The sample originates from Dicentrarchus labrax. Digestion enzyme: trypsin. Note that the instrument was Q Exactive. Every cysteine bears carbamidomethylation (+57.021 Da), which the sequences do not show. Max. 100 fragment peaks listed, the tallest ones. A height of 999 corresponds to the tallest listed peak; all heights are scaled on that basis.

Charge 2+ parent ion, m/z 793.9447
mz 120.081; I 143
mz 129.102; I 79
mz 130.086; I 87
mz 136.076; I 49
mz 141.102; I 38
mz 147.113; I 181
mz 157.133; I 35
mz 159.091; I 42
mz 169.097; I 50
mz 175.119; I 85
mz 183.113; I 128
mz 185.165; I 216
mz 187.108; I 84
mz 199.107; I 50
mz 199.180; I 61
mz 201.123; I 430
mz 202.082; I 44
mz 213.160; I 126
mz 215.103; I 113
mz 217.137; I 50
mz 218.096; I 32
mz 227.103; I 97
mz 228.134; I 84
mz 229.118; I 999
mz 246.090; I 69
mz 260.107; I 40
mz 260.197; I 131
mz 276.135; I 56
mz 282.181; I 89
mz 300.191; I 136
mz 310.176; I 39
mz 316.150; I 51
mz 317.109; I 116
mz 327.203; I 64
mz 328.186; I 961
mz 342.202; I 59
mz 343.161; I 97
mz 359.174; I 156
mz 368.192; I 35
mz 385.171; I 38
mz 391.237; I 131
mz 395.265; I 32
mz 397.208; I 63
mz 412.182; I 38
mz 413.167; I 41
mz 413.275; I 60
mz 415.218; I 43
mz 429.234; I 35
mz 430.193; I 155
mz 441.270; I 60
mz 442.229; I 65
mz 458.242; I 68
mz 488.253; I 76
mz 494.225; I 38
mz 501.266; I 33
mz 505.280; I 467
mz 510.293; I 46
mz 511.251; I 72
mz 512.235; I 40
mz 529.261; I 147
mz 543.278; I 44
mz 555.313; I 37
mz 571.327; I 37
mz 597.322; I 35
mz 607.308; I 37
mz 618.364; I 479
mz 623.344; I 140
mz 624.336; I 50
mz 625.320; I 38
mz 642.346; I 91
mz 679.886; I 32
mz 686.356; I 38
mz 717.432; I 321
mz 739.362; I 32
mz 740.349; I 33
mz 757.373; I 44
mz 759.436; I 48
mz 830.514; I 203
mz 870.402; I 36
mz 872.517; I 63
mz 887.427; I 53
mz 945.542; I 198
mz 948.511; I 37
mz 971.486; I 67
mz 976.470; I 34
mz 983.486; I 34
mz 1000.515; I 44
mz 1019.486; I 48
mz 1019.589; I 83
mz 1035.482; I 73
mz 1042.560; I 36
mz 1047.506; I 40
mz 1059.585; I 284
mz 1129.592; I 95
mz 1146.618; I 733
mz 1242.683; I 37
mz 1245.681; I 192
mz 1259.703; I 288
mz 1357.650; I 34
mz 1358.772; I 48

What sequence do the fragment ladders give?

Since the precursor at m/z 793.9447 has charge 2+, its neutral mass is 1585.875 Da.

Start at 19.018 (water plus a proton) and follow the y series from the C-terminus:
y1 147.113: +128.095 = K
y2 260.197: +113.084 = L/I
y3 391.237: +131.040 = M
y4 505.280: +114.043 = N
y5 618.364: +113.084 = L/I
y6 717.432: +99.068 = V
y7 830.514: +113.082 = L/I
y8 945.542: +115.028 = D
y9 1059.585: +114.043 = N
y10 1146.618: +87.033 = S
y11 1259.703: +113.085 = L/I
y12 1358.772: +99.069 = V
Taking the last y ion from MH+ leaves 228.11 = a gap (could be D + L/I, or E + V, or M + P, in either order)

b ladder as read from the N-terminus, with a proton (1.007) as the base:
b2 229.118: +228.111 = a gap (could be D + L/I, or E + V, or M + P, in either order)
b3 328.186: +99.068 = V
b4 441.270: +113.084 = L/I
b6 642.346: +201.076 = a gap (could be N + S, in either order)
b7 757.373: +115.027 = D

Partial sequence: [228.111 Da]VLSNDLVLNMLK. Mass does not tell L from I, so L stands for either.

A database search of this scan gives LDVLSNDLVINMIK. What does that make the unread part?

228.111 = LD (calculated 228.111)
Calculated mass 1585.875 Da; observed 1585.875 Da.

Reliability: almost certain
Fragment ions: {"y(1)-H2O": 129.102, "y(1)-NH3": 130.086, "y(1)": 147.113, "VL-CO internal": 185.165, "DV-CO internal": 187.108, "a(2)": 201.123, "SN internal": 202.082, "VL internal": 213.160, "DV internal": 215.103, "NM-CO internal": 218.096, "IN internal": 228.134, "b(2)": 229.118, "NM internal": 246.090, "y(2)": 260.197, "a(3)": 300.191, "b(3)-H2O": 310.176, "SND internal": 317.109, "VIN internal": 327.203, "b(3)": 328.186, "NDL internal": 343.161, "INM internal": 359.174, "y(3)": 391.237, "a(4)": 413.275, "DVLS internal": 415.218, "LSND internal": 430.193, "b(4)": 441.270, "NDLV internal": 442.229, "VINM internal": 458.242, "y(4)-NH3": 488.253, "y(4)": 505.280, "b(5)-H2O": 510.293, "y(5)": 618.364, "b(6)-H2O": 624.336, "b(6)-NH3": 625.320, "b(6)": 642.346, "y(12)++": 679.886, "y(6)": 717.432, "b(7)-H2O": 739.362, "b(7)-NH3": 740.349, "b(7)": 757.373, "y(7)": 830.514, "y(8)": 945.542, "y(9)-NH3": 1042.560, "y(9)": 1059.585, "y(10)-NH3": 1129.592, "y(10)": 1146.618, "y(11)-NH3": 1242.683, "y(11)": 1259.703, "y(12)": 1358.772}